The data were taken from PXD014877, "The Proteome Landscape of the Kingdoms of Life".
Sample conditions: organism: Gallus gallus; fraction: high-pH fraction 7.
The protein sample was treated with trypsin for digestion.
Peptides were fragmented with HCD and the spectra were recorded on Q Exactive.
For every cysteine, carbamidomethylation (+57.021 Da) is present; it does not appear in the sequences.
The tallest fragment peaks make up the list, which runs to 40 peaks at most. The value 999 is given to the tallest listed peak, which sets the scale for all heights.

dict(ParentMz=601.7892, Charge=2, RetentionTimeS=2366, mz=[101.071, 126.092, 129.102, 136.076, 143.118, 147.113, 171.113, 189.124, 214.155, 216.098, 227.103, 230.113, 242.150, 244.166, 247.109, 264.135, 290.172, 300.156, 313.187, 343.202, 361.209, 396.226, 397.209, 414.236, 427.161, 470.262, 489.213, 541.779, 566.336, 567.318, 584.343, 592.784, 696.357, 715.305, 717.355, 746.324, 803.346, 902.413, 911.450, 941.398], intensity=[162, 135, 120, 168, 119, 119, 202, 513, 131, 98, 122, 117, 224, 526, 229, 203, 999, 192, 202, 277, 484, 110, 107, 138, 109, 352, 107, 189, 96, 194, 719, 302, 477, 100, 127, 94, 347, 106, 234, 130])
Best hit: QYTNPEPEPK 0.99
Mods: none
Molecular formula: C53H79N13O19
Calculated mass: 1201.5615 Da
Mass error: +1.9 ppm
Matched intensity: 34%
Backbone bonds with an ion: 6 of 9
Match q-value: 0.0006
Residues whose order the peaks leave open: Q1-Y2, T3-N4, P7-E8
Assigned peaks: a1 at 101.07, y1-H2O at 129.10, imm Y at 136.08, y1 at 147.11, y2 at 244.17, a2 at 264.14, y5 2+ at 300.16, y4 at 470.26, b4-H2O at 489.21, p-H2O 2+ at 592.78, y6 at 696.36, b6-H2O at 715.31, y8 at 911.45, b8-H2O at 941.40